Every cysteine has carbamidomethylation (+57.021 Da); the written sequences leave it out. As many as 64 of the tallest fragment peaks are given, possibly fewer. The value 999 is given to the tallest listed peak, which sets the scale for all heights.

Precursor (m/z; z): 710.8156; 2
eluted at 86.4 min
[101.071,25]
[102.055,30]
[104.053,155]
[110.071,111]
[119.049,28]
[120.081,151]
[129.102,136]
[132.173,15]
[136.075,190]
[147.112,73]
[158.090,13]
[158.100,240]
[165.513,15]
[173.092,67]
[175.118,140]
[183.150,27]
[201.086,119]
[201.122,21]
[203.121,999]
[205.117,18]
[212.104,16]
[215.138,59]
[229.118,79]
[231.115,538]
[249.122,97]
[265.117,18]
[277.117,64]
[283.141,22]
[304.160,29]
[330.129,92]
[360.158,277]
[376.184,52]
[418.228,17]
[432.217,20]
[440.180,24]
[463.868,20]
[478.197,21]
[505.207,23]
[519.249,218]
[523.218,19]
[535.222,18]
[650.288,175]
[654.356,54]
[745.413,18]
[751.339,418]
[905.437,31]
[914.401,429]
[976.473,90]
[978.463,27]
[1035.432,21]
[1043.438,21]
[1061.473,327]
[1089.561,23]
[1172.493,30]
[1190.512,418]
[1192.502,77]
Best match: MVEFYTMSQER - confident, 99%
Elemental formula: C61H93N15O20S2
Bonds covered: 9 of 10
Protein match: Cytoplasmic dynein 1 heavy chain 1 (DYNC1H1, Q14204)
Measured neutral mass: 1419.617 Da
Order not fixed by the main ion series: M1-V2
What each peak is: 101.071: imm(Q); 102.055: imm(E); 104.053: imm(M); 120.081: imm(F); 136.075: imm(Y); 158.090: y1-NH3; 175.118: y1; 201.122: int(VE-CO); 203.121: a2; 229.118: int(VE); 231.115: b2; 249.122: int(EF-CO); 265.117: int(YT); 277.117: int(EF); 304.160: y2; 360.158: b3; 376.184: int(VEF); 432.217: y3; 440.180: int(EFY); 519.249: y4; 650.288: y5; 751.339: y6; 914.401: y7; 1061.473: y8; 1172.493: y9-H2O; 1190.512: y9

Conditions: organism=Homo sapiens. Recorded for this sample: strain: K562; treatment: none (nuclear proteome); extract: nuclear extract, FASP digest; method: label-free, SAX fractionation; fraction: SAX pH 5. The technique used to fragment the peptides was HCD.